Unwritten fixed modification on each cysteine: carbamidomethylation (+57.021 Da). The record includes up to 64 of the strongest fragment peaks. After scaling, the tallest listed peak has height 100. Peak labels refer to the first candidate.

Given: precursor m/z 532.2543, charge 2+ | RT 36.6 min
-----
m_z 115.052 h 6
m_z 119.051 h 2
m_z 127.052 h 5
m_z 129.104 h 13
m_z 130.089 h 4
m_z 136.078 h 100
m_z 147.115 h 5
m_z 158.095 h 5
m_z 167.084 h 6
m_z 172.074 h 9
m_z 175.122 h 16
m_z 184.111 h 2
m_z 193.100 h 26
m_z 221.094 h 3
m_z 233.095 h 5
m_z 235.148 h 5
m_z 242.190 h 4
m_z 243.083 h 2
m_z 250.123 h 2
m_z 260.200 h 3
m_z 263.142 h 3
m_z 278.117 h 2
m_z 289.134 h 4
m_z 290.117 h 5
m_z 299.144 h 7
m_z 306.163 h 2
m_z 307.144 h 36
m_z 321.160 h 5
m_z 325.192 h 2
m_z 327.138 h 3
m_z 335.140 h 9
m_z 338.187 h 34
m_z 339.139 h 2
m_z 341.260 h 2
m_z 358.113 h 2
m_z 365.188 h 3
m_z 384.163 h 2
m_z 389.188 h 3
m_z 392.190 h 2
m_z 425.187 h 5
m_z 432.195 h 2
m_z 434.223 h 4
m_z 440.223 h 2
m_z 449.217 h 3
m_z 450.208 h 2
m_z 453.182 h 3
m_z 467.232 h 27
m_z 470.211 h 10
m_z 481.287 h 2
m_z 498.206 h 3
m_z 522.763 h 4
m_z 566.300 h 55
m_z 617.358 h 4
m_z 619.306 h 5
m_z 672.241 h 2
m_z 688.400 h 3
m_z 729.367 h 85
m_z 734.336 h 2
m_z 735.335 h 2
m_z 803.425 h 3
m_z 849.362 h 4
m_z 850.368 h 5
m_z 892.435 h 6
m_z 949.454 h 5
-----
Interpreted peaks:
m/z 175.122: y1
m/z 338.187: y2
m/z 467.232: y3
m/z 566.300: y4
m/z 729.367: y5
m/z 365.188: y5^2
m/z 892.435: y6
m/z 949.454: y7
m/z 115.052: b2
m/z 172.074: b3
m/z 335.140: b4
m/z 498.206: b5
m/z 158.095: y1-NH3
m/z 321.160: y2-NH3
m/z 449.217: y3-H2O
m/z 450.208: y3-NH3
m/z 307.144: a4
m/z 470.211: a5
m/z 193.100: int. GY-CO
m/z 221.094: int. GY
m/z 235.148: int. YV-CO
m/z 263.142: int. YV
m/z 278.117: int. GGY
m/z 299.144: int. YY-CO
m/z 327.138: int. YY
m/z 384.163: int. GYY
m/z 392.190: int. YVE
m/z 136.078: imm Y
Putative peptide: GGGYYVEYR
Match confidence: 99%
Could also be: -
Mods: none | Chemical formula: C49H66N12O15 | Precursor error: +16.0 ppm | Share of listed intensity explained: 78% | Bond coverage: 7 of 8 | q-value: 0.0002

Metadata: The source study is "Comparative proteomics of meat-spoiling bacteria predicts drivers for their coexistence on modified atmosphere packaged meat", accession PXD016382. The sample: material: bacterial cells; medium: meat simulation medium; time: exponential growth phase. The peptides come from proteins digested with trypsin. Setup: Q Exactive HF-X, HCD.